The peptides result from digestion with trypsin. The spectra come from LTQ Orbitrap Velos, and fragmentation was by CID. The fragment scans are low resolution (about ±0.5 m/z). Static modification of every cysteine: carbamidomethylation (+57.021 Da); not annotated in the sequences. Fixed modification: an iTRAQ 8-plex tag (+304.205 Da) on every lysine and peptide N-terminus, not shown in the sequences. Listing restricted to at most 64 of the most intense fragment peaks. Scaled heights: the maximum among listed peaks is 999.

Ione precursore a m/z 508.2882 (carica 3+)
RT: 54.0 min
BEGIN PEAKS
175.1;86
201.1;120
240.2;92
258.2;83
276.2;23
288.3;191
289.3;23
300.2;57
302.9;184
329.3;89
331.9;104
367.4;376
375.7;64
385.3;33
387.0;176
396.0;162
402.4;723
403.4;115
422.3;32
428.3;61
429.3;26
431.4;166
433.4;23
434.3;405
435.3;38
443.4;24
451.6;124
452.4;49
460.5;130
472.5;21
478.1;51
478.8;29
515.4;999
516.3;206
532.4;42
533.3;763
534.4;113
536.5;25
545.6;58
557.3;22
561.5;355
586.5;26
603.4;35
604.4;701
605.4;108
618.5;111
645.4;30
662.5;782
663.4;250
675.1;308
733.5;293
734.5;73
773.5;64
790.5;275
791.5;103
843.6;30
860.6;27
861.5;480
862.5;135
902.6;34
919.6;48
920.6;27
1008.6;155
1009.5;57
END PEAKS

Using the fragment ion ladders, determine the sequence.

With m/z 508.2882 and charge 3+, the precursor has a neutral mass of 1521.843 Da.

y ions in order from the C-terminus, measured from water plus a proton (19.018):
y1 175.1: +156.1 = R
y2 288.3: +113.2 = L/I
y3 402.4: +114.1 = N
y4 515.4: +113.0 = L/I
y5 662.5: +147.1 = F
y6 790.5: +128.0 = Q
y7 919.6: +129.1 = E
Delta (MH+ - last y): 603.3 = a gap (could be L/I + W, after taking off the terminal +304.21, in either order)

For the b series, read from the N-terminus and start from a proton (1.007):
b1 434.3: +433.3 = E with the terminal +304.21
b2 533.3: +99.0 = V
b3 604.4: +71.1 = A
b4 733.5: +129.1 = E
b5 861.5: +128.0 = Q
b6 1008.6: +147.1 = F

EVAEQFLNIR is the matched peptide, and its calculated mass is 1521.846 Da. These steps cannot tell L from I.

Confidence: almost certain
Peak annotations: 175.1 y1, 258.2 y4 2+, 288.3 y2, 302.9 b3 2+, 331.9 y5 2+, 367.4 b4 2+, 385.3 y3-NH3, 396.0 y6 2+, 402.4 y3, 403.4 y3 iso1, 422.3 b5-H2O 2+, 431.4 b5 2+, 434.3 b1, 435.3 b1 iso1, 460.5 y7 2+, 515.4 y4, 516.3 y4 iso1, 533.3 b2, 534.4 b2 iso1, 561.5 b7 2+, 586.5 b3-H2O, 604.4 b3, 605.4 b3 iso1, 618.5 b8 2+, 645.4 y5-NH3, 662.5 y5, 663.4 y5 iso1, 675.1 b9 2+, 733.5 b4, 734.5 b4 iso1, 790.5 y6, 791.5 y6 iso1, 843.6 b5-H2O, 861.5 b5, 862.5 b5 iso1, 902.6 y7-NH3, 919.6 y7, 920.6 y7 iso1, 1008.6 b6, 1009.5 b6 iso1